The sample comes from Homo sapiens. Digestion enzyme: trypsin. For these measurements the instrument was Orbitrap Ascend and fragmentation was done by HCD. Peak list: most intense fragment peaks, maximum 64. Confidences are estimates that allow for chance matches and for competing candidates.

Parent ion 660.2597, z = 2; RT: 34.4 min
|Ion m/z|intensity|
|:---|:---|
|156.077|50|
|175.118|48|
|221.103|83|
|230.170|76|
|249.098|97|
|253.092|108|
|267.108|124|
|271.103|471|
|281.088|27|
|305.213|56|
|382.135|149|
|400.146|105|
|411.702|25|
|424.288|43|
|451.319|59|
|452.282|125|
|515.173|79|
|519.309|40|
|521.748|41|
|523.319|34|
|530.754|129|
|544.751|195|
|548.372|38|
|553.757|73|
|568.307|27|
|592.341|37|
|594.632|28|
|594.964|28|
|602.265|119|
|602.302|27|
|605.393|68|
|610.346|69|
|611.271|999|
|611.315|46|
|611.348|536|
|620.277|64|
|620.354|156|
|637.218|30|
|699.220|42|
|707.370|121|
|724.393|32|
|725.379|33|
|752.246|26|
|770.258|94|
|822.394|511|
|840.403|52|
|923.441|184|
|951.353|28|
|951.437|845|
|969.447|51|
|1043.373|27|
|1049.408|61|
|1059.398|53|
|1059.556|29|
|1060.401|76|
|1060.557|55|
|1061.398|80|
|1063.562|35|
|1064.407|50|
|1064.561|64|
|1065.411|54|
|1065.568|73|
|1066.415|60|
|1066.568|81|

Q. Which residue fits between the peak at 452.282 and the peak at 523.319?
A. A residue mass of 71.037, that of alanine (A), matches the observed gap of 71.037.

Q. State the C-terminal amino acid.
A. Aspartate [D].

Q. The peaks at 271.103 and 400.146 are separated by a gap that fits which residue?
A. Gap of 129.043 observed, consistent with residue mass 129.043 for glutamate (E).

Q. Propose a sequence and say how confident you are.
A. [TMTpro]-FAS[Phospho]DDEHD
Match probability: 0.99

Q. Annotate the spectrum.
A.
ion	m/z
y2	271.10
y3	400.15
y4	515.17
b1	452.28
b2	523.32
b6	1049.41
y2-H2O	253.09
y3-H2O	382.14
y6-H3PO4	699.22
y7-H3PO4	770.26
b3-H3PO4	592.34
b4-H3PO4	707.37
b5-H3PO4	822.39
b6-H3PO4	951.44
b7-H3PO4²⁺	544.75
a1	424.29
precursor-H3PO4²⁺	611.27
internal EH-H2O	249.10
internal EH	267.11
cleaved tag	305.21